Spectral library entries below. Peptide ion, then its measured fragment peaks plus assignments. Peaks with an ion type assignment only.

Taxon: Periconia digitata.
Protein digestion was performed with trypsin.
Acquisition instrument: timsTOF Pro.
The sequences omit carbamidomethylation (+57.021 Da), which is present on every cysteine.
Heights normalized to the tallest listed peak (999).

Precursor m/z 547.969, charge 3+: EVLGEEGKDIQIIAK
229.115(29) <b(2)>
357.175(49) <internal-DIQ>
444.310(24) <y(4)>
493.302(51) <y(9)++>
555.350(29) <y(5)-NH3>
557.822(133) <y(10)++>
613.839(25) <y(11)-NH3++>
685.450(33) <y(6)>
696.309(32) <b(7)-H2O>
707.396(434) <y(13)++>
800.482(75) <y(7)>
940.427(42) <b(9)-NH3>
985.591(37) <y(9)>
1114.660(54) <y(10)>
1180.558(19) <b(11)-H2O>
1243.669(139) <y(11)>
1282.704(118) <y(12)-H2O>
1300.694(999) <y(12)>
1395.760(78) <y(13)-H2O>
ID confidence: 0.99

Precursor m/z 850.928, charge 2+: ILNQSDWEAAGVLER
417.242(577) <y(3)>
469.275(268) <b(4)>
556.306(304) <b(5)>
573.327(999) <y(5)>
715.416(503) <y(7)>
794.382(76) <y(14)++>
826.434(263) <y(8)-H2O>
844.444(510) <y(8)>
857.403(885) <b(7)>
986.471(265) <b(8)>
1128.547(313) <b(10)>
1145.564(999) <y(10)>
1474.690(331) <y(13)>
ID confidence: 0.99

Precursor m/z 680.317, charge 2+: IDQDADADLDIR
288.199(163) <y(2)>
357.177(110) <b(3)>
403.224(68) <y(3)>
430.152(136) <internal-DQDA>
454.186(29) <b(4)-H2O>
472.201(186) <b(4)>
499.274(56) <y(4)-NH3>
516.302(149) <y(4)>
543.234(70) <b(5)>
566.260(78) <y(10)++>
614.770(44) <y(11)-H2O++>
615.265(87) <y(11)-NH3++>
623.786(81) <y(11)++>
631.341(414) <y(5)>
658.272(234) <b(6)>
671.810(97) <prec-NH3++>
702.369(474) <y(6)>
712.269(51) <b(7)-NH3>
817.398(985) <y(7)>
870.422(28) <y(8)-H2O>
888.435(760) <y(8)>
985.440(37) <y(9)-H2O>
1003.469(999) <y(9)>
1054.421(70) <b(10)-H2O>
1113.489(464) <y(10)-H2O>
1131.519(326) <y(10)>
1246.550(303) <y(11)>
ID confidence: 0.99

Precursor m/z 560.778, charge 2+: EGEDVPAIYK
298.101(26) <b(3)-H2O>
302.094(31) <internal-GED>
310.171(42) <y(2)>
345.705(16) <y(6)++>
413.125(199) <b(4)-H2O>
431.139(57) <b(4)>
494.291(75) <y(4)>
591.344(999) <y(5)>
690.414(166) <y(6)>
787.431(17) <y(7)-H2O>
805.442(297) <y(7)>
811.376(29) <b(8)>
934.472(174) <y(8)>
991.507(91) <y(9)>
ID confidence: 0.99